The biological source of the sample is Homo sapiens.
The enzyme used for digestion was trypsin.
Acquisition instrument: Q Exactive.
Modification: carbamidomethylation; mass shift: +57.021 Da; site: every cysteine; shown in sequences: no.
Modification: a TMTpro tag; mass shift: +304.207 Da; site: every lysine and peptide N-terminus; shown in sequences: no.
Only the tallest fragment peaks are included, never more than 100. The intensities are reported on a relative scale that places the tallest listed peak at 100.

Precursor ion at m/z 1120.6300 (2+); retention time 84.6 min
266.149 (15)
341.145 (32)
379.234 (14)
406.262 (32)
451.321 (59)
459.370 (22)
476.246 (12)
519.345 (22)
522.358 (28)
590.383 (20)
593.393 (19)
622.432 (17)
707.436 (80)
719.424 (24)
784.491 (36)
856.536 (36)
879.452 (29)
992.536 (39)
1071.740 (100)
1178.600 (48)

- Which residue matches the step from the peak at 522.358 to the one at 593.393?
  They sit 71.035 apart, and that matches alanine (A) (residue mass 71.037).

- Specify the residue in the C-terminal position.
  Residue: lysine (K).

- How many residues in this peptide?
  The peptide is 15 residues long.

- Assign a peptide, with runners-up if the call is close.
  #1 TIAECLADELINAAK 0.99

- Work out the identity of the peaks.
  - b1+, 406.262
- y1+, 451.321
- b2+, 519.345
- y2+, 522.358
- b3+, 590.383
- y3+, 593.393
- y4+, 707.436
- b4+, 719.424
- b5+, 879.452
- b6+, 992.536
- b8+, 1178.600

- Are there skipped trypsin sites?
  No missed cleavages.